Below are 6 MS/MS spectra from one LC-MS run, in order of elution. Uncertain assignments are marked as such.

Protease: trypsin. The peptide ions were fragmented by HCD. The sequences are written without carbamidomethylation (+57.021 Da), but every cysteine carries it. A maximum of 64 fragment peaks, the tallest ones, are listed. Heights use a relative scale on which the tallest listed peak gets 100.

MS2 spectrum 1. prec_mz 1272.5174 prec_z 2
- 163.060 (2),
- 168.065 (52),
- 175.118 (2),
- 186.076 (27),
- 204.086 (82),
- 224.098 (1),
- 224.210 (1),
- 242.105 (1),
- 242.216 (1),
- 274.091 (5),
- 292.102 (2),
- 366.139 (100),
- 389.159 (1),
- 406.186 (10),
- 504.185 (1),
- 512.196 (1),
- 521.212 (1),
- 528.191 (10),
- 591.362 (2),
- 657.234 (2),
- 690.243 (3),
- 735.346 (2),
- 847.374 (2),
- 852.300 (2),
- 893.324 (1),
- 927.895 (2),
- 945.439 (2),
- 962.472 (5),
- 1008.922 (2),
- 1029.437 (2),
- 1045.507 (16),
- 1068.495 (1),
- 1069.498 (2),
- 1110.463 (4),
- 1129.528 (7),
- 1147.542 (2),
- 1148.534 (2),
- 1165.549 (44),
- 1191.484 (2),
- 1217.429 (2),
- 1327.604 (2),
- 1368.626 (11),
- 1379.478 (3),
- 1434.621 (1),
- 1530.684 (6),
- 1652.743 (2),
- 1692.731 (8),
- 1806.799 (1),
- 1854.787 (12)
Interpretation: NITLDCAR carrying about 1582 Da of N-glycan of unsettled composition
Posterior probability: 90%
Other contenders: none
Fragment matches: 168.07 HexNAc-2H2O | 175.12 y1 | 186.08 HexNAc-H2O | 204.09 HexNAc | 366.14 HexHexNAc | 389.16 y3-NH3 | 406.19 y3 | 504.19 y4-NH3 | 521.21 y4 | 528.19 Hex2HexNAc | 735.35 y6 | 927.90 Y5^2 | 962.47 Y0 | 1165.55 Y1 | 1368.63 Y2 | 1530.68 Y3 | 1692.73 Y4 | 1854.79 Y5

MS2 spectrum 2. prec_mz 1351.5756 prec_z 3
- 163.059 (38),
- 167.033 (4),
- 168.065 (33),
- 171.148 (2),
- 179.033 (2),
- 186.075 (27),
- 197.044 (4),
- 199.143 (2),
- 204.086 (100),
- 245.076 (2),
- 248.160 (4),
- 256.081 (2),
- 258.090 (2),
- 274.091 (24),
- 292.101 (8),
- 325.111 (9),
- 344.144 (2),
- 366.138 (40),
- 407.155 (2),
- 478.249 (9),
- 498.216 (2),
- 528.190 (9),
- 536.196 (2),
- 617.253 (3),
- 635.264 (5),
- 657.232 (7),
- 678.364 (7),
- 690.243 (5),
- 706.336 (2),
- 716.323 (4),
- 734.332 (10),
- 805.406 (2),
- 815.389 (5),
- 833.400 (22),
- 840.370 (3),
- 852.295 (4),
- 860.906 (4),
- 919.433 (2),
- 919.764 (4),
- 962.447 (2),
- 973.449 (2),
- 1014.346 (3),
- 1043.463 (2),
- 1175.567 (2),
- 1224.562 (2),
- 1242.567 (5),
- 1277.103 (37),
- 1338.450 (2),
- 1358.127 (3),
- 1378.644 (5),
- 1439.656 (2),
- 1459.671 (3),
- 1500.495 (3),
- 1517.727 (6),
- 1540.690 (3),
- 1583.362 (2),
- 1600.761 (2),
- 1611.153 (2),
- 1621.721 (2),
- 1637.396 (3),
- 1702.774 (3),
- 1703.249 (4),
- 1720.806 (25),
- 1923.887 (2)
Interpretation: VVGSFDEVPPTSDENVTVTETK, glycosylated (about 1703 Da of glycan, composition uncertain)
Posterior probability: 90%
Other contenders: none
Fragment matches: 168.07 HexNAc-2H2O | 171.15 a2 | 186.08 HexNAc-H2O | 199.14 b2 | 204.09 HexNAc | 245.08 int DE | 248.16 y2 | 344.14 int DEV | 366.14 HexHexNAc | 407.16 int GSFD | 478.25 y4 | 498.22 int PPTSD | 528.19 Hex2HexNAc | 678.36 y6 | 706.34 a7 | 716.32 b7-H2O | 734.33 b7 | 805.41 a8 | 815.39 b8-H2O | 833.40 b8 | 919.43 Y2^3 | 919.76 Y2^3 M+1 | 973.45 Y3^3 | 1175.57 Y0^2 | 1277.10 Y1^2 | 1378.64 Y2^2 | 1517.73 y14 | 1540.69 Y4^2 | 1621.72 Y5^2

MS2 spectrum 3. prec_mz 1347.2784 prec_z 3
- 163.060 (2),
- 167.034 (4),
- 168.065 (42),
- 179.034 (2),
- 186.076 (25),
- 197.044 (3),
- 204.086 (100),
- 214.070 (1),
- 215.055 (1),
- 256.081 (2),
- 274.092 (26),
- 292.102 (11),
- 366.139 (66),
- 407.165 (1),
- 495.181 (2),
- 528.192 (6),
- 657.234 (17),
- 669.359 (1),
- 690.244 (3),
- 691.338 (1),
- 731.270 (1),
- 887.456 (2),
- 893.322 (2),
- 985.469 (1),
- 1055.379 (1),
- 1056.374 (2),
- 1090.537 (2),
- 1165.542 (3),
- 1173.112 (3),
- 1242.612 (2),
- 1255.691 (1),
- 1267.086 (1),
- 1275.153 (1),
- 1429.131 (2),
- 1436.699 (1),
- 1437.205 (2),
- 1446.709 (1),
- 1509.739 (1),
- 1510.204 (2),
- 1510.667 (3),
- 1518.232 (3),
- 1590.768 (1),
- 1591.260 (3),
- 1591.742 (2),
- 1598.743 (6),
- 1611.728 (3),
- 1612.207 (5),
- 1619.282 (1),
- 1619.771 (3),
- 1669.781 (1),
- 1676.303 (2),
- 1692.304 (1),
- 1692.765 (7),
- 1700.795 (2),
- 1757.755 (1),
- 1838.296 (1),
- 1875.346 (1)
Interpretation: no confident match

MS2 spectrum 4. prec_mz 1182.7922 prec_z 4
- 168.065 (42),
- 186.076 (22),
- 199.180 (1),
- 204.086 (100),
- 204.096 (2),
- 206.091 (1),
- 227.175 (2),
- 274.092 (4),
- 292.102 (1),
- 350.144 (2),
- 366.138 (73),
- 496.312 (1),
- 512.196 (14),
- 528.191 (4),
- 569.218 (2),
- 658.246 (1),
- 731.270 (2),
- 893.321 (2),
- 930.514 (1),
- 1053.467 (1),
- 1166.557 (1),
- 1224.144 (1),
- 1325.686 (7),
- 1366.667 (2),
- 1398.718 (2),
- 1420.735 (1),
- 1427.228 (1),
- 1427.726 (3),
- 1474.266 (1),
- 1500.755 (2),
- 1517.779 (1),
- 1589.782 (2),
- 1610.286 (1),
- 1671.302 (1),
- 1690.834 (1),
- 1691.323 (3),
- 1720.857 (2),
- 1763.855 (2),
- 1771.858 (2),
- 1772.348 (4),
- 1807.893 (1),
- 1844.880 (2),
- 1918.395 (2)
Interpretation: no confident match

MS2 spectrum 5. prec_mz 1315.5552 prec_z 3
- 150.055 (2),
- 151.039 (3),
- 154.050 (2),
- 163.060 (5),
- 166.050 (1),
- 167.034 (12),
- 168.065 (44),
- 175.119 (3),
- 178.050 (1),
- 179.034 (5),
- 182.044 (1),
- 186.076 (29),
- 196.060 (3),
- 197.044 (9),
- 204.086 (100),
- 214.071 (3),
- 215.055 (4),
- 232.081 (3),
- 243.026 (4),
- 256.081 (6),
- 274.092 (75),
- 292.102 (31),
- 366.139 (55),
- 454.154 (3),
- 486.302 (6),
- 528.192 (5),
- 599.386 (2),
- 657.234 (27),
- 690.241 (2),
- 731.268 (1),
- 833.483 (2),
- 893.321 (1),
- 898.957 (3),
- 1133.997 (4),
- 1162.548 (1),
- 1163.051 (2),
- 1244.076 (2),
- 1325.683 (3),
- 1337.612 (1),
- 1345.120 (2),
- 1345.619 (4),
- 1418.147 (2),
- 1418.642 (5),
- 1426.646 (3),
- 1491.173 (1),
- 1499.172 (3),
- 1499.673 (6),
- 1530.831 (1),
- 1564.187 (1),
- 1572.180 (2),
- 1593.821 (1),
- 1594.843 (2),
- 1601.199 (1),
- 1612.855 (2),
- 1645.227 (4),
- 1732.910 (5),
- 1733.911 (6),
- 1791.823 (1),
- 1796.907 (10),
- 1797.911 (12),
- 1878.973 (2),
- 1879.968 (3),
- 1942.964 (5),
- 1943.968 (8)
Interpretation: M(ox)IEN(HexNAc4Hex5Fuc1NeuAc2)GSLSFLPTLR
Posterior probability: 90%
Other contenders: none
Fragment matches: 168.07 HexNAc-2H2O | 175.12 y1 | 186.08 HexNAc-H2O | 204.09 HexNAc | 274.09 NeuAc-H2O | 292.10 NeuAc | 366.14 HexHexNAc | 486.30 y4 | 528.19 Hex2HexNAc | 599.39 y5 | 657.23 HexHexNAcNeuAc | 833.48 y7 | 898.96 Y1^2 | 1162.55 Y4^2 | 1163.05 Y4^2 M+1 | 1593.82 Y0 | 1796.91 Y1 | 1797.91 Y1 M+1 | 1942.96 Y1+Fuc | 1943.97 Y1+Fuc M+1

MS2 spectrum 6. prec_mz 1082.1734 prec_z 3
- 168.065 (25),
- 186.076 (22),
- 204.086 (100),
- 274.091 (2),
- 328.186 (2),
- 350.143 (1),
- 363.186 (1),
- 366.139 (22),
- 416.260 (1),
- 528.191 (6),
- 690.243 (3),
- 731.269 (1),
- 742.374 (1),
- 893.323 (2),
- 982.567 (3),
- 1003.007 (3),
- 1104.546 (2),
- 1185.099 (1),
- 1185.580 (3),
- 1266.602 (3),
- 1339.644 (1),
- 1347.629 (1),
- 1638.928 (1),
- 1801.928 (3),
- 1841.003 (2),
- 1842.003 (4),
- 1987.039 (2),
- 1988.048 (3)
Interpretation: not identified